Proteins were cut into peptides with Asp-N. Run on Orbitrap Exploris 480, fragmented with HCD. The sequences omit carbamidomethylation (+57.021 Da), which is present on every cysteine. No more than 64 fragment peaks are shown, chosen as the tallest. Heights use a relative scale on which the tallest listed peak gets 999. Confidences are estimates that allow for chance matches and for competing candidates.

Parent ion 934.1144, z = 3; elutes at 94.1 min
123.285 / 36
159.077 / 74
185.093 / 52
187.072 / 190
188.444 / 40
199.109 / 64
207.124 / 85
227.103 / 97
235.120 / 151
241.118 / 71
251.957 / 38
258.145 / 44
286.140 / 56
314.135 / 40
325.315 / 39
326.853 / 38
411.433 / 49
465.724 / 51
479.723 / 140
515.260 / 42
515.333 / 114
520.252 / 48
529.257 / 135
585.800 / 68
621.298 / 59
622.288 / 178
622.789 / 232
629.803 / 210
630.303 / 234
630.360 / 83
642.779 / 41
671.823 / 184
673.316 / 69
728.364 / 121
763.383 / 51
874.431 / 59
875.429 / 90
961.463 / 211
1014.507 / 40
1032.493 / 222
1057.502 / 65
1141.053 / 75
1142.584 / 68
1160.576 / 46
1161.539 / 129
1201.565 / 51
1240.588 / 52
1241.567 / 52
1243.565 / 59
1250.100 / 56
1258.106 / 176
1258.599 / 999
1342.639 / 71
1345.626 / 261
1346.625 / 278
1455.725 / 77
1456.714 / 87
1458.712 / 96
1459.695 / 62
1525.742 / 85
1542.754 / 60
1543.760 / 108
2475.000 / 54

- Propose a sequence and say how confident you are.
  DAVPHPRFYCVLSPEASEDDLNRL 99%

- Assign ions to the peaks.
  y(4) at 515.333 | y(5) at 630.360 | y(7) at 874.431 | y(8) at 961.463 | y(9) at 1032.493 | y(10) at 1161.539 | y(11) at 1258.599 | y(11)^2+ at 629.803 | y(12) at 1345.626 | y(12)^2+ at 673.316 | y(13) at 1458.712 | y(19)^2+ at 1141.053 | y(21)^2+ at 1258.106 | b(2) at 187.072 | b(3) at 286.140 | b(5) at 520.252 | b(10) at 1243.565 | b(10)^2+ at 622.288 | b(11) at 1342.639 | b(11)^2+ at 671.823 | b(12) at 1455.725 | b(12)^2+ at 728.364 | b(13) at 1542.754 | y(11)-H2O at 1240.588 | y(11)-NH3 at 1241.567 | b(13)-NH3 at 1525.742 | a(2) at 159.077 | a(3) at 258.145 | SP internal at 185.093 | PE-CO internal at 199.109 | PH-CO internal at 207.124 | PE internal at 227.103 | PH internal at 235.120 | SPE internal at 314.135 | b(10)^2+ isotope at 622.789 | y(11)^2+ isotope at 630.303 | y(12) isotope at 1346.625 | b(13) isotope at 1543.760

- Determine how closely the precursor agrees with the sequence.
  Calculated m/z: 934.1168; error: -2.6 ppm.